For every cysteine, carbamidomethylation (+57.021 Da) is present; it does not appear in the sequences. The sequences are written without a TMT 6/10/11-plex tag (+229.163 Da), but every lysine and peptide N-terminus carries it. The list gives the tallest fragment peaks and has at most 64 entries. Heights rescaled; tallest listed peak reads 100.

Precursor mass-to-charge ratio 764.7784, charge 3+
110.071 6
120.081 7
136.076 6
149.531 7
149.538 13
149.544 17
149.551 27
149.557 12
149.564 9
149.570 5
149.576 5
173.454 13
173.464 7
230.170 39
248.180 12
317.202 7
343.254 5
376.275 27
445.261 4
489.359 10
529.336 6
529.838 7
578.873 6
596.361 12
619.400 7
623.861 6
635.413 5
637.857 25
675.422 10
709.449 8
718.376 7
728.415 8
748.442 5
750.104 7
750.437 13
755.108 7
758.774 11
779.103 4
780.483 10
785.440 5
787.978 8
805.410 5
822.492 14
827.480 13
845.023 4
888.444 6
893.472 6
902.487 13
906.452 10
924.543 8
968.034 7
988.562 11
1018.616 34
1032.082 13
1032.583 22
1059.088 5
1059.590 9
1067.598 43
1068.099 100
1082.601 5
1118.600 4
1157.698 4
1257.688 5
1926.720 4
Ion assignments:
mz,ion
120.081,imm. F
230.170,whole tag
317.202,b1
376.275,y1
445.261,b2
489.359,y2
637.857,b9++
675.422,y4
718.376,b4
758.774,precursor-H2O+++
787.978,y12++
805.410,b5
822.492,y5
888.444,b6-H2O
893.472,b14-H2O++
902.487,b14++
906.452,b6
924.543,y14++
988.562,y15++
1018.616,y7
1118.600,b8
1157.698,y8-NH3
1257.688,b9-NH3
Call: SQCLSTLVRPVFGELK [99%]
Mods: only the fixed ones; Monoisotopic mass: 2291.3077 Da; Backbone bonds with an ion: 11 of 15; From protein: Serine/threonine-protein kinase 25 (STK25, O00506); Location: 355-370; Species: Homo sapiens; Order taken from the database: C3-L4, L7-V8, P10-V11, G13-E14

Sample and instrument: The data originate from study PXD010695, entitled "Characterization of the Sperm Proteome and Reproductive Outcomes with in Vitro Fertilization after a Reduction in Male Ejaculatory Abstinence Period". Organism: Homo sapiens. Sample details: material: sperm from semen; clinical group: normal. The proteins had been digested by trypsin. MS instrument: Orbitrap Fusion | fragmentation: HCD.